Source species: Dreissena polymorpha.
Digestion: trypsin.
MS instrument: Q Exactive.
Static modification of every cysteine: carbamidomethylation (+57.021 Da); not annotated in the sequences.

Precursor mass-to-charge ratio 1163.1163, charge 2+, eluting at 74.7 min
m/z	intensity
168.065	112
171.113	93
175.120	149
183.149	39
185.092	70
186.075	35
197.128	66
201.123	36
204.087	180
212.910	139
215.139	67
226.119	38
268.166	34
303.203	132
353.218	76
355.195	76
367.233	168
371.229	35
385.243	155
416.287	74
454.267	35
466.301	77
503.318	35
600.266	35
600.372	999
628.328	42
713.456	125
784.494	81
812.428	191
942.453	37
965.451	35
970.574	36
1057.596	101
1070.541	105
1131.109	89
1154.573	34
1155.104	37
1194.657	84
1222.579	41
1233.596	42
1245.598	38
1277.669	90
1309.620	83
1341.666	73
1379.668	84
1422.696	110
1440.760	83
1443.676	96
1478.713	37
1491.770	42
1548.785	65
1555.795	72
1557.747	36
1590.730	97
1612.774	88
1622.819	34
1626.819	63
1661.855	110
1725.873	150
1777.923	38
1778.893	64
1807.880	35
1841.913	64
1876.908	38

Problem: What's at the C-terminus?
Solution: K, that is, lysine.

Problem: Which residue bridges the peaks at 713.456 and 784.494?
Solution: The difference is 71.038, which corresponds to alanine (A), residue mass 71.037.

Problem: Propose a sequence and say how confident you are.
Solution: VAITVNTADVM(+15.99)HSWAIPSLGVK
Assignment confidence: 99%

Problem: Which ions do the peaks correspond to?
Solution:
- y3, 303.20
- y4, 416.29
- y5, 503.32
- y6, 600.37
- y7, 713.46
- y8, 784.49
- y9, 970.57
- y10, 1057.60
- y11, 1194.66
- y13, 1440.76
- y14, 1555.80
- y15, 1626.82
- y17, 1841.91
- b2, 171.11
- b4, 385.24
- b15, 1612.77
- b16, 1725.87
- y17-CH4SO, 1777.92
- b4-H2O, 367.23
- b5-H2O, 466.30
- b15-CH4SO, 1548.79
- b16-CH4SO, 1661.86
- int PS, 185.09
- int IT-H2O, 197.13
- int TV, 201.12
- int IT, 215.14
- int PSLG, 355.20
- int PSLGV, 454.27

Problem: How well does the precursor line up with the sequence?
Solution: The calculated m/z is 1163.1172, so the error is -0.8 ppm.

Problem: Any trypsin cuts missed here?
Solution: No site was missed.

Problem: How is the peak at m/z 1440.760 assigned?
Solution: m/z 1440.760 is identified as y13, representing the last 13 residues (VMHSWAIPSLGVK), charge 1+.